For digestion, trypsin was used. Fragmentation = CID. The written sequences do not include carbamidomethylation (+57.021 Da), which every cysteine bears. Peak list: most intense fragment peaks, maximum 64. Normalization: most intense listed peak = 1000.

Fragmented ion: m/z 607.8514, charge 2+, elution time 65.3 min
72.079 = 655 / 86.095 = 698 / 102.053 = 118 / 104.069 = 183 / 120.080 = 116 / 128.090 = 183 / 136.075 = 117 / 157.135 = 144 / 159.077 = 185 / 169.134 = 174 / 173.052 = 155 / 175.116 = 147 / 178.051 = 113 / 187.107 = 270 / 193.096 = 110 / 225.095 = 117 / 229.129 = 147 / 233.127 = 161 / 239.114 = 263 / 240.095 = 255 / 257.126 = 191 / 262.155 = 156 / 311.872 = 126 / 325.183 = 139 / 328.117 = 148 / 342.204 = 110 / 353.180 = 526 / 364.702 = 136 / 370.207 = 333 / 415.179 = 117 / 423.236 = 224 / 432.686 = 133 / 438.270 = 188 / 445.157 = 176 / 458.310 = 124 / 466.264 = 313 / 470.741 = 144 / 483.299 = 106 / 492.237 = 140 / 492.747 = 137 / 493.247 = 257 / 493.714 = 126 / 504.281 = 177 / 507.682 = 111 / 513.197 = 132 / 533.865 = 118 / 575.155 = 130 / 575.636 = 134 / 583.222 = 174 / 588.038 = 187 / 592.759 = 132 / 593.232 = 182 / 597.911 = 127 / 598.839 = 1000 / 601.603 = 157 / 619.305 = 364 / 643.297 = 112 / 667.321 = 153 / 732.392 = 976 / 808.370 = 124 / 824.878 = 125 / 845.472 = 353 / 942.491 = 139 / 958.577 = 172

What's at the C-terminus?
Residue: arginine (R).

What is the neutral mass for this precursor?
Taking the proton mass 1.00728 off the m/z and then multiplying by 2 gives 1213.688 Da.

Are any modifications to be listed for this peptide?
The answer is no.

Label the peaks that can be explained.
175.116 y(1) +R
262.155 y(2) +S
504.281 y(4) +EL
619.305 y(5) +D
732.392 y(6) +I
845.472 y(7) +I
423.236 y(7)²⁺
257.126 b(2) +QQ
370.207 b(3) +L
483.299 b(4) +I
239.114 b(2)-H2O
240.095 b(2)-NH3
353.180 b(3)-NH3
466.264 b(4)-NH3
229.129 a(2)
598.839 parent-H2O²⁺
342.204 IID internal
86.095 immonium L/I

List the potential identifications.
QQLIIDELSR
Certainty: good, 90%

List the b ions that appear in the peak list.
b2, b3 and b4.

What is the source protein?
Uncharacterized protein (HFX_0293, I3R1C2), residues 107 to 116.

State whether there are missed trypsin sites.
The peptide contains none.

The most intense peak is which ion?
Peak at m/z 598.839, assigned parent-H2O²⁺: the whole peptide after loss of water.